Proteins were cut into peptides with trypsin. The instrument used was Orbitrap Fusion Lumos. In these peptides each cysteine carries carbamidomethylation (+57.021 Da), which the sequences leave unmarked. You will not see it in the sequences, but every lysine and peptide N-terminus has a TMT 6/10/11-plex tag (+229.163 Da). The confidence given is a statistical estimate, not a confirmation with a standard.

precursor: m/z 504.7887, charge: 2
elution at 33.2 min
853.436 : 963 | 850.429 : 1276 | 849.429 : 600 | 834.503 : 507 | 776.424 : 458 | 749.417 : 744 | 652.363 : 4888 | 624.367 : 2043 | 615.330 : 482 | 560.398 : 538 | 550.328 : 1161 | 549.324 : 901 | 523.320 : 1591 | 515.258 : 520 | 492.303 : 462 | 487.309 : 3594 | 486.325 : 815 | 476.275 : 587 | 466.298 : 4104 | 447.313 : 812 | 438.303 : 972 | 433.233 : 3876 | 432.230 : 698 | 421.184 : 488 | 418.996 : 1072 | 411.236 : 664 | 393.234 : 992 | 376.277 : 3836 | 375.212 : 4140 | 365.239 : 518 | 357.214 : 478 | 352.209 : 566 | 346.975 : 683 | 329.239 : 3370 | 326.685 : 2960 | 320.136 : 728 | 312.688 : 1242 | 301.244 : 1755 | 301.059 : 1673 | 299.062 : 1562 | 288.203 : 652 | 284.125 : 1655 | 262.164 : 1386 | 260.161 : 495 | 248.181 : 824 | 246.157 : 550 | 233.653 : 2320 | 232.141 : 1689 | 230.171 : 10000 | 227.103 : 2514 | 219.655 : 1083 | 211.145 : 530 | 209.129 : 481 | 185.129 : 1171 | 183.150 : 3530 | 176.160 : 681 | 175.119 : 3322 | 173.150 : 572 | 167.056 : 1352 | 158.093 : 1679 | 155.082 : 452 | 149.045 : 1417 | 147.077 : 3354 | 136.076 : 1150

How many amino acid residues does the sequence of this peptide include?
7 residues in total.

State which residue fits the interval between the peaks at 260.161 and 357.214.
For a gap of 97.053, the match is proline (P), with residue mass 97.053.

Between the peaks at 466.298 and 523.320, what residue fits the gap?
The residue mass of glycine (G) is 57.021, which matches the gap of 57.022.

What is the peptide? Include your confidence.
VHGEPIQ (very strong)

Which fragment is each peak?
y1 at 147.077, y2 at 260.161, y3 at 357.214, b1 at 329.239, b2 at 466.298, b3 at 523.320, b4 at 652.363, b4^2 at 326.685, b5 at 749.417, b5^2 at 375.212, a1 at 301.244, a2 at 438.303, a4 at 624.367, GEP internal at 284.125, HGEP internal at 421.184, whole tag at 230.171

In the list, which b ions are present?
b1, b2, b3, b4 and b5.

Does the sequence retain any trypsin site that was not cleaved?
No missed sites.

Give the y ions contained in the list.
y1, y2 and y3.